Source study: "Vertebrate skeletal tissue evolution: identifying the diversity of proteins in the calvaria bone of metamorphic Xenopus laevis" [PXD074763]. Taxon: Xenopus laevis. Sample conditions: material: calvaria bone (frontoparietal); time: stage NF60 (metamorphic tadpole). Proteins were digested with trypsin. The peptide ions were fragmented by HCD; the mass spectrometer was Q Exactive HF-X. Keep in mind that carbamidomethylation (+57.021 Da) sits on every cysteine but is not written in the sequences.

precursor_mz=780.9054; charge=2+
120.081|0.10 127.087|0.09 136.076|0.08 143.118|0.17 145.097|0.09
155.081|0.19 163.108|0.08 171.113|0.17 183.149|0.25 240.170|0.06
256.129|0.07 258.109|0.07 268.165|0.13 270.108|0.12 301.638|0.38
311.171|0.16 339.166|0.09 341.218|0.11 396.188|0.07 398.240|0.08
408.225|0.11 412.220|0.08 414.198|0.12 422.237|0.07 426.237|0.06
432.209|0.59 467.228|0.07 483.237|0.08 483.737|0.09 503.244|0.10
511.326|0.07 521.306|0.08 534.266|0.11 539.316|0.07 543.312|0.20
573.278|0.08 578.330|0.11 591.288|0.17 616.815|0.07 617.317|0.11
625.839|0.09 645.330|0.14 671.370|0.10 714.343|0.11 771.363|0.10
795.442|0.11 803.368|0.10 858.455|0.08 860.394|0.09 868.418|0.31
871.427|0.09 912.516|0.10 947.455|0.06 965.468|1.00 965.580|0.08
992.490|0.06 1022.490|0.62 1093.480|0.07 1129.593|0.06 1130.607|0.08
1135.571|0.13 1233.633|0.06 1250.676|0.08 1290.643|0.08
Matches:
  GLTGPIGPPGPGGAP[+15.9949]GDK (confidence 70%)
Observed mass: 1559.796 Da
Assigned peaks: y11 (965.468), y12 (1022.490), y4 (432.209), y10 (868.418), int GP (155.081), a2 (143.118), b2 (171.113), b4-H2O (311.171), y15++ (645.330), y13 (1135.571), int GPI (268.165), y4-H2O (414.198), b5-H2O (408.225), b7-H2O (578.330), y8 (714.343), y9 (771.363), y5 (503.244), int GP-CO (127.087), a5 (398.240), b6-H2O (521.306), y11++ (483.237), int TGP (256.129), b6 (539.316), y14++ (616.815), a6 (511.326), int PGGAP[+15.9949] (396.188), y11-H2O (947.455), b14 (1129.593), b5 (426.237)